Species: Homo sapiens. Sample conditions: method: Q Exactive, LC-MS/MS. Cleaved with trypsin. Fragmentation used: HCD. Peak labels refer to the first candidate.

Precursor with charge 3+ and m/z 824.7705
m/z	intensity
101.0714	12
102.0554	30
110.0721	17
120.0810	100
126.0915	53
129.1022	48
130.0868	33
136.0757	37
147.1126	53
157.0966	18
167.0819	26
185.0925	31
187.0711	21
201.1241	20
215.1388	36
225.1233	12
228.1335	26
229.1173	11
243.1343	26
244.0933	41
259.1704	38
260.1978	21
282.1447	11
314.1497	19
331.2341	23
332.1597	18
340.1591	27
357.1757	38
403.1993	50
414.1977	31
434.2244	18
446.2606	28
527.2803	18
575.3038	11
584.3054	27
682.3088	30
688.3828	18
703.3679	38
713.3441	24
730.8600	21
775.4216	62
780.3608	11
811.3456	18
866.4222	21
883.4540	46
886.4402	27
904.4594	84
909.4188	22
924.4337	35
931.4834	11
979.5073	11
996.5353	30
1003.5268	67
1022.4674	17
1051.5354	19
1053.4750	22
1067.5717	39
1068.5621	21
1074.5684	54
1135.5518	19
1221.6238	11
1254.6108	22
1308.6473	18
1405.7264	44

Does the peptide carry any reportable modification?
Yes, list acetylation on K7.

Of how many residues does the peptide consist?
Length: 22 residues.

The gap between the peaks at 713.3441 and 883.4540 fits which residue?
The gap equals 170.1099 and corresponds to lysine (K) with acetylation, which has a residue mass of 170.1055.

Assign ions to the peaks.
imm(E): 102.06
imm(F): 120.08
imm(K(ac)-NH3): 126.09
y1-H2O+: 129.10
y1-NH3+: 130.09
y1+: 147.11
internal PS-CO: 157.10
internal PS-H2O: 167.08
internal PS: 185.09
internal DA: 187.07
internal SI: 201.12
internal EI-CO: 215.14
internal EI-H2O: 225.12
b2+: 228.13
internal VE: 229.12
internal EI: 243.13
internal NE: 244.09
y2+: 260.20
internal PSF-H2O: 314.15
y3+: 331.23
internal PSF: 332.16
b3+: 357.18
internal APSF: 403.20
internal NEK(+42.01): 414.20
y4+: 446.26
internal INEK(+42.01): 527.28
y5+: 575.30
b5+: 584.31
y6+: 688.38
y13++: 703.37
b6+: 713.34
y7+: 775.42
b7-NH3+: 866.42
b7+: 883.45
y8-H2O+: 886.44
y8+: 904.46
b8-NH3+: 979.51
b8+: 996.54
y9+: 1003.53
b9+: 1067.57
y10+: 1074.57
y11+: 1221.62
y12+: 1308.65
y13+: 1405.73

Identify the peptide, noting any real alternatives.
1. LNEINEK(+42.01)IAPSFAVESIEDALK, 0.99

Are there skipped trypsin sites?
Missed sites: 0.

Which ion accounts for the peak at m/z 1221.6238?
mz=1221.6238; ion=y11+; description=the last 11 residues (FAVESIEDALK), charge 1+

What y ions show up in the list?
y1, y2, y3, y4, y5, y6, y7, y8, y9, y10, y11, y12 and y13.